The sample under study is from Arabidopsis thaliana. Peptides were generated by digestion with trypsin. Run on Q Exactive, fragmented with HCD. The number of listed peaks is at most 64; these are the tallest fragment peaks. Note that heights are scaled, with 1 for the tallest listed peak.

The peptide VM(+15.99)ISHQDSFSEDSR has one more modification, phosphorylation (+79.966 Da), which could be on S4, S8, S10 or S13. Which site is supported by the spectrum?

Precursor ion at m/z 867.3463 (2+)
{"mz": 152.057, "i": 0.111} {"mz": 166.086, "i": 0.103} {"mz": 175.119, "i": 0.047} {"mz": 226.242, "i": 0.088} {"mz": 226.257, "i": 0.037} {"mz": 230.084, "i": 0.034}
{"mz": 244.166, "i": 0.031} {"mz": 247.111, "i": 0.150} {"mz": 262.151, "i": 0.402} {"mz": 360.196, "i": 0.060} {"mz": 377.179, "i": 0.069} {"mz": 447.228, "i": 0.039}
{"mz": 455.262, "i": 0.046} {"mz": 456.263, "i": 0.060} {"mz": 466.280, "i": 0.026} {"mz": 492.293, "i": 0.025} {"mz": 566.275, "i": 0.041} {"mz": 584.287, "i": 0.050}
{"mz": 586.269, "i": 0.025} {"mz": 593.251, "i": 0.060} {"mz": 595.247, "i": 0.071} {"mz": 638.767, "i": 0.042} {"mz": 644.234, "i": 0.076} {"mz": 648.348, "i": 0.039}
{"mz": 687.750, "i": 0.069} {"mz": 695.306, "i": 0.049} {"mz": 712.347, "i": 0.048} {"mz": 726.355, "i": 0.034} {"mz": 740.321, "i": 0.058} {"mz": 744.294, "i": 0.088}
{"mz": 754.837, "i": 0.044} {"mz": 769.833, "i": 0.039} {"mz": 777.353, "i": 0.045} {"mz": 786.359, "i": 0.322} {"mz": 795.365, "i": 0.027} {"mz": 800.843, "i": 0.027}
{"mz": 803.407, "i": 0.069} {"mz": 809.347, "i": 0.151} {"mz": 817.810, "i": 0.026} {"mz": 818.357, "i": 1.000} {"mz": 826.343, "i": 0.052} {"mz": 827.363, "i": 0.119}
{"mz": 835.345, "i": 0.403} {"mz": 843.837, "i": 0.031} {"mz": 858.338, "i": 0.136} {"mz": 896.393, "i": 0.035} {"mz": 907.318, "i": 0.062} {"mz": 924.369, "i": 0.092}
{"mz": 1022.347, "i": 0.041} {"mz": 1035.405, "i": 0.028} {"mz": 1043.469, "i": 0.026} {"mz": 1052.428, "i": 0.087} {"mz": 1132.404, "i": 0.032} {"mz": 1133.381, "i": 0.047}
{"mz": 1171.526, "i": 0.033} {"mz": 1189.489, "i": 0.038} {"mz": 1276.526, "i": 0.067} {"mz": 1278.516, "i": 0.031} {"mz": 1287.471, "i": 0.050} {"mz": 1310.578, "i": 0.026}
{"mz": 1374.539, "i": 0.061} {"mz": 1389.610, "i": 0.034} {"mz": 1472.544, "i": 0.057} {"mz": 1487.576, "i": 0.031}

The site is S8, and the peptide is written VM(+15.99)ISHQDS(+79.97)FSEDSR. Compatible with y5 at 593.251 and y6 at 740.321: S8. Not compatible: S10. S8 fits b5 at 584.287, y10^2 at 644.234 and y7 at 907.318; the alternative, S4, fails to. Take y2 at 262.151, y3 at 377.179 and y5 at 593.251: this evidence fits S8 and not S13.

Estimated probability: 99%
Matched peaks:
y1 175.119
b2 247.111
y2 262.151
b3 360.196
y3 377.179
b4 447.228
b5-H2O 566.275
b5 584.287
y5 593.251
y10-H3PO4^2 595.247
y11-H3PO4^2 638.767
y10^2 644.234
b6-CH4SO 648.348
y11^2 687.750
b6 712.347
y6 740.321
y12^2 744.294
y13^2 817.810
precursor-H3PO4^2 818.357
b7 827.363
precursor-CH4SO^2 835.345
precursor-H2O^2 858.338
b8-H3PO4 896.393
y7 907.318
y8-H3PO4 924.369
y8 1022.347
b9-H3PO4 1043.469
y9-H3PO4 1052.428
y9-H2O 1132.404
y9-NH3 1133.381
y10-H3PO4 1189.489
y11-H3PO4 1276.526
y10 1287.471
y12-H3PO4 1389.610
b12 1472.544
y12 1487.576